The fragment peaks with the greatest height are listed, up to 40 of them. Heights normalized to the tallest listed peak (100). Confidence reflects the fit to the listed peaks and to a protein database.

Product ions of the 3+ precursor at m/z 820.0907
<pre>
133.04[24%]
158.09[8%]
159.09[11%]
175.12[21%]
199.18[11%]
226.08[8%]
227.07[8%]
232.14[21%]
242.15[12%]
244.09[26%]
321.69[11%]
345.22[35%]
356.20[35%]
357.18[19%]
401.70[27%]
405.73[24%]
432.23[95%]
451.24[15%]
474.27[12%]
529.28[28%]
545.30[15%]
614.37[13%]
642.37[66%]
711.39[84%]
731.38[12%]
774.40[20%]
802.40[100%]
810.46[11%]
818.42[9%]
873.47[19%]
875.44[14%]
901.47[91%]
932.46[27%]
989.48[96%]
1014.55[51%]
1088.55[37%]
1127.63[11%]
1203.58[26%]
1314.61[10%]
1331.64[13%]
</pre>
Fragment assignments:
ion	m/z
y1 +R	175.12
y2 +G	232.14
y3 +L	345.22
y4 +E	474.27
y5 +A	545.30
y6 +W	731.38
y7 +S	818.42
y8 +G	875.44
y9 +G	932.46
y10 +G	989.48
y11 +V	1088.55
y12 +D	1203.58
y13 +Q	1331.64
b2 +(tmt)-SD	432.23
b3 +P	529.28
b4 +L	642.37
b5 +C(cam)	802.40
b6 +V	901.47
b7 +L	1014.55
b8 +L	1127.63
y1-NH3	158.09
y13-NH3	1314.61
a4	614.37
a5	774.40
a6	873.47
internal LQ	242.15
internal QD	244.09
internal LQD	357.18
imm C(cam)	133.04
imm W	159.09
Call: (tmt)-SDPLC(cam)VLLQDVGGGSWAELGR
Confidence: confident, 99%
Also possible: none close
Mods: a TMT 6/10/11-plex tag on the N-terminus and carbamidomethylation on C5
Elemental formula: C104[13C]4H173N28[15N]O34S
Theoretical neutral mass: 2457.2525 Da
Mass error: -0.9 ppm
Explained intensity: 80%
Protein: Copine-1 (CPNE1, Q99829)

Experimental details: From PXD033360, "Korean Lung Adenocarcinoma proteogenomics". Material from Homo sapiens was analysed. Conditions of this sample: material: lung tissue; clinical group: never-smoker lung adenocarcinoma without EGFR or ALK alteration; extract: tryptic peptides, high-pH reversed-phase fraction, global proteome; fraction: 1. Cleavage enzyme: trypsin. Fragmentation: HCD; instrument: Q Exactive.